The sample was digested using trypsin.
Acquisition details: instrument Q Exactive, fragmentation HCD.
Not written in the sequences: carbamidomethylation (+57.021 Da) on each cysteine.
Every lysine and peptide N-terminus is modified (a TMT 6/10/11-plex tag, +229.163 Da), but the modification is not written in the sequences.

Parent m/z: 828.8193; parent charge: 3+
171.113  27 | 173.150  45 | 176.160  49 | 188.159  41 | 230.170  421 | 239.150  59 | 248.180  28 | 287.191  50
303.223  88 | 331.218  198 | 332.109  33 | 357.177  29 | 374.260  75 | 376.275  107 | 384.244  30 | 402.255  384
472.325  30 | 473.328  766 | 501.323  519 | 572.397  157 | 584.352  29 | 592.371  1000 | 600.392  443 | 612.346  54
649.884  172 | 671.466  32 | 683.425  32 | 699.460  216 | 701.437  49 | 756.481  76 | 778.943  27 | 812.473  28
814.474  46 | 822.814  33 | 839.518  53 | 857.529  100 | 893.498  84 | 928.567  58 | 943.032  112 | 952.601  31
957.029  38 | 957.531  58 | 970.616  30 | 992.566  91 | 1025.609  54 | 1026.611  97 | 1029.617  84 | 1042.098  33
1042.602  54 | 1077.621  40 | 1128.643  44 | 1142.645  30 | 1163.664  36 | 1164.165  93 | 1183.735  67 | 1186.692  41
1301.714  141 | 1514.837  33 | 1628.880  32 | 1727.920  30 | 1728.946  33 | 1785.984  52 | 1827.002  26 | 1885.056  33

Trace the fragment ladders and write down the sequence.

The neutral mass is 2483.436 Da for the 3+ precursor at m/z 828.8193.

y series, C-terminal residue first, counted from water plus a proton (19.018):
y1 376.275: +357.257 = K(+229.16)
y2 473.328: +97.053 = P
y3 572.397: +99.069 = V
y4 701.437: +129.040 = E
y6 928.567: +227.130 = a mass that would fit A + R, or L/I + N, or Q + V
y8 1183.735: +255.168 = a mass that would fit R + V
y? 1514.837: +331.102 = an unresolved gap
y? 1785.984: +271.147 = a mass that would fit D + R
y? 1885.056: +99.072 = V
Last y -> MH+ (whole peptide): 599.39 = an unresolved gap

b series | from N-terminus | start H+ (1.007):
b1 331.218: +330.211 = T with the terminal +229.16
b2 402.255: +71.037 = A
b3 501.323: +99.068 = V
b4 600.392: +99.069 = V
b5 699.460: +99.068 = V
b6 756.481: +57.021 = G
b7 857.529: +101.048 = T
b8 970.616: +113.087 = L/I
b10 1186.692: +216.076 = a mass that would fit D + T, or E + S
b11 1301.714: +115.022 = D

What the steps support is TAVVVGTL[gap 216.076]D[gap 255.168][gap 227.130]EVPK; they leave the rest open. L is written for L/I.

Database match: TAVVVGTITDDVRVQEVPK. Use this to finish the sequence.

216.076: TD, 216.075 by calculation
255.168: VR, 255.170 by calculation
227.130: VQ, 227.127 by calculation
Peptide mass: 2483.436 Da (calculated).

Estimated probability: 0.99
Annotated peaks:
* 376.275 = y1
* 473.328 = y2
* 572.397 = y3
* 701.437 = y4
* 928.567 = y6
* 1183.735 = y8
* 592.371 = y8++
* 649.884 = y9++
* 1514.837 = y11
* 1785.984 = y14
* 893.498 = y14++
* 1885.056 = y15
* 943.032 = y15++
* 992.566 = y16++
* 1042.098 = y17++
* 1077.621 = y18++
* 331.218 = b1
* 402.255 = b2
* 501.323 = b3
* 600.392 = b4
* 699.460 = b5
* 756.481 = b6
* 857.529 = b7
* 970.616 = b8
* 1186.692 = b10
* 1301.714 = b11
* 778.943 = b13++
* 957.029 = b16++
* 683.425 = y4-H2O
* 812.473 = y5-NH3
* 384.244 = b2-H2O
* 839.518 = b7-H2O
* 952.601 = b8-H2O
* 303.223 = a1
* 374.260 = a2
* 671.466 = a5
* 822.814 = parent-H2O+++
* 171.113 = internal AV
* 332.109 = internal TDD
* 357.177 = internal VQE
* 230.170 = intact tag
* 957.531 = b16++ iso1
* 1042.602 = y17++ iso1